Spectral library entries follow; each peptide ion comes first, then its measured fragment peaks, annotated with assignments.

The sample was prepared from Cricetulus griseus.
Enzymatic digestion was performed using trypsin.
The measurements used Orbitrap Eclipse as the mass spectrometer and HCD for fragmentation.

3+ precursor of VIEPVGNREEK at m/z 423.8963
136.0760,107 147.1124,131[y1+] 169.1334,51 174.0552,61
175.1193,70 183.1482,51 185.1645,247[a2+] 197.1285,64
201.1233,63 213.1600,71[b2+] 215.1384,57 244.1295,51
244.1650,39 278.1257,38 310.5101,44 341.1823,51
342.8590,104 367.1679,170 385.2568,46 385.8857,37
415.2495,65 415.7335,120 416.2255,110[y7++] 418.5536,48
421.2087,39 451.2598,140 464.7442,317[y8++] 465.2553,999
513.7821,62 520.2614,272[y9-H2O++] 523.2513,37 529.2676,37[y9++]
562.7838,38 618.3565,37 636.2706,61 718.4089,58
732.3603,99[y6+] 733.3303,51 831.4376,74[y7+] 928.4764,68[y8+]
Est. probability: 99%